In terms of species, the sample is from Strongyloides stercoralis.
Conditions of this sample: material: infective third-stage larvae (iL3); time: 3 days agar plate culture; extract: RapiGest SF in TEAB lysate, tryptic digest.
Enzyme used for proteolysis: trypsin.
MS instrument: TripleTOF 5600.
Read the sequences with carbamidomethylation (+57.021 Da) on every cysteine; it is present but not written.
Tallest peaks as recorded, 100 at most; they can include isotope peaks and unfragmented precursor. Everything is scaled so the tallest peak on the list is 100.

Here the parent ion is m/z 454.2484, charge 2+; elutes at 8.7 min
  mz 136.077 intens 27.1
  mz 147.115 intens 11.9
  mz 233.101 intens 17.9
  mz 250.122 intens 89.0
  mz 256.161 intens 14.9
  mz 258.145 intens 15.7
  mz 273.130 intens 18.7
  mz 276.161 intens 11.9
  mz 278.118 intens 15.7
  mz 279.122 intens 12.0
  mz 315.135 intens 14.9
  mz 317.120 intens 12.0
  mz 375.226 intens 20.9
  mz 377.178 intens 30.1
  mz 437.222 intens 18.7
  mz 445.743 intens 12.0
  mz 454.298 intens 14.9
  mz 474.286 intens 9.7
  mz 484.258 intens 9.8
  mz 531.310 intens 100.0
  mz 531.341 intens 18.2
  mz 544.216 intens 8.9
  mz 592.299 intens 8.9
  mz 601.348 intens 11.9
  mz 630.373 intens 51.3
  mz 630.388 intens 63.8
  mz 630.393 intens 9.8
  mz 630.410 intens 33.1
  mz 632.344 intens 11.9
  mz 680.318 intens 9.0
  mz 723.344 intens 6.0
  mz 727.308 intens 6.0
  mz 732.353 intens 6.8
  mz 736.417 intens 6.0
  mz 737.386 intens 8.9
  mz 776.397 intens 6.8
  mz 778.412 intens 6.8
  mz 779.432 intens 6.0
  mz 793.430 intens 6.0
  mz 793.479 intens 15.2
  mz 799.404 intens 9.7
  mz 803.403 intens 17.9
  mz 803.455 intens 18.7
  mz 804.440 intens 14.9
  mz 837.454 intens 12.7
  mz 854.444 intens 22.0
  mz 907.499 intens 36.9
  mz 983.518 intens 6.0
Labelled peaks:
  136.08 imm. Y
  147.12 y1
  250.12 a2
  258.15 y2-H2O
  276.16 y2
  278.12 b2
  375.23 y3
  377.18 b3
  445.74 prec-NH3(2+)
  474.29 y4
  531.31 y5
  630.39 y6
  632.34 b6
  793.43 y7
  907.50 prec
Leading candidate: NYVGVVEK
Probability correct: 99%
Not ruled out: -
Modified residues: none | Precursor error: +1.3 ppm | Backbone bonds with an ion: 7 of 7 | Measured neutral mass: 906.482 Da | Order not shown by the fragments: none